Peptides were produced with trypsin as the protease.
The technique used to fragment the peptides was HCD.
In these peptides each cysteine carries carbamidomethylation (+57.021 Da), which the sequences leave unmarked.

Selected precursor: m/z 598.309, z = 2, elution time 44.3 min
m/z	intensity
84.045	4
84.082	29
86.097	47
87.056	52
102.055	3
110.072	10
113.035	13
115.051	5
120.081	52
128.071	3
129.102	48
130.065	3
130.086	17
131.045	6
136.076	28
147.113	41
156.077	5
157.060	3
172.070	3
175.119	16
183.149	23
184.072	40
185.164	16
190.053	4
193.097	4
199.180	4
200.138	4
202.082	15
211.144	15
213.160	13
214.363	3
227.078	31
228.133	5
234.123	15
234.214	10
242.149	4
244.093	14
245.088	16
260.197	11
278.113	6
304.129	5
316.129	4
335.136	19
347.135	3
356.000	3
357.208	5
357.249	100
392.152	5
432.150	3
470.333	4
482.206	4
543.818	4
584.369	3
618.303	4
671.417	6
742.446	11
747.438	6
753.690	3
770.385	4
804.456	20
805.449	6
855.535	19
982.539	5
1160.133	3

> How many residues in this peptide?
It contains 10 residues.

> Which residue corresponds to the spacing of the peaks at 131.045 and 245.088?
Gap 114.043: asparagine (N), residue mass 114.043.

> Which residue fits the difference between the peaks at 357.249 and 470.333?
Between the peaks lies a gap of 113.084, matching leucine or isoleucine (L/I), for which the residue mass is 113.084.

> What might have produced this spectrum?
[Carbamyl]-SNFGYNIPLK, very strong

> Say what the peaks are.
{"147.113": "y1", "260.197": "y2", "357.249": "y3", "470.333": "y4", "584.369": "y5", "747.438": "y6", "804.456": "y7", "131.045": "b1", "245.088": "b2", "392.152": "b3", "129.102": "y1-H2O", "130.086": "y1-NH3", "227.078": "b2-H2O", "432.150": "b4-NH3", "183.149": "int. IP-CO", "200.138": "int. NI-CO", "211.144": "int. IP", "228.133": "int. NI", "278.113": "int. YN", "335.136": "int. GYN", "482.206": "int. NFGY", "84.082": "Imm-K-NH3", "86.097": "Imm-L/I", "87.056": "Imm-N", "120.081": "Imm-F", "136.076": "Imm-Y"}

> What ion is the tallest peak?
m/z 357.249 is identified as y3, representing the last 3 residues (PLK), charge 1+.

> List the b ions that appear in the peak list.
b1, b2 and b3.

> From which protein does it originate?
Proteasome subunit alpha type-3 (PSMA3, P25788), residues 101 to 110.